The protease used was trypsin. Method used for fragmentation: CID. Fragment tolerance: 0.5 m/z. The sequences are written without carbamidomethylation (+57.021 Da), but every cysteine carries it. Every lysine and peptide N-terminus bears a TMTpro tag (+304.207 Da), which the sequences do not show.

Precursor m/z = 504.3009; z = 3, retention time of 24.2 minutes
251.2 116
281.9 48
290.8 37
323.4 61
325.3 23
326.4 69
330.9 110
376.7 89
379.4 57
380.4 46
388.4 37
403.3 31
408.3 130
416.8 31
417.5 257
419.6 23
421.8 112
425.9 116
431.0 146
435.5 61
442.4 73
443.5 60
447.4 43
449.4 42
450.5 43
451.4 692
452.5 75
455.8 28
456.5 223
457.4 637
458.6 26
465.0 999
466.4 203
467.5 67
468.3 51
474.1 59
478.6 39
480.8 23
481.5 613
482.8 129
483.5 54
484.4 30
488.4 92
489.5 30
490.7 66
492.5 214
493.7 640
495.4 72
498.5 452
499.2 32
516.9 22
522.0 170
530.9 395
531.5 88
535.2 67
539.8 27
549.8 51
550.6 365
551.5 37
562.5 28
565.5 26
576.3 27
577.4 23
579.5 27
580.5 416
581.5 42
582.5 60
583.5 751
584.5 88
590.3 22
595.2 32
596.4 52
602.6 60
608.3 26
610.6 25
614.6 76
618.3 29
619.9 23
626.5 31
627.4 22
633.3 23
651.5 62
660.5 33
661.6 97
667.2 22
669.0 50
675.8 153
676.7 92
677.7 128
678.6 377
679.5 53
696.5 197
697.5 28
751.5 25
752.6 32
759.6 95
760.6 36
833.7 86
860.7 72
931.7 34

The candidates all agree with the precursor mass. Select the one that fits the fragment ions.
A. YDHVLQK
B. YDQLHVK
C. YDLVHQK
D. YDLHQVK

D, peptide YDLHQVK. The counts of b and y ions that match are 8 for A, 8 for B, 10 for C and 13 for D.

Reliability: 99%
Ions assigned:
y5++ 465.0
b2+ 583.5
y1+ 451.4
b5++ 481.5
p-H2O+++ 498.5
b6++ 530.9
y3+ 678.6
y2+ 550.6
b4++ 417.5
b3+ 696.5
b6-H2O++ 522.0
y4++ or b4-H2O++ 408.3
y3-NH3+ 661.6
b2+ M+1 584.5
b4+ 833.7
y1+ M+1 452.5
y3+ M+1 679.5
y2+ M+1 551.5
b3+ M+1 697.5
b2-H2O+ 565.5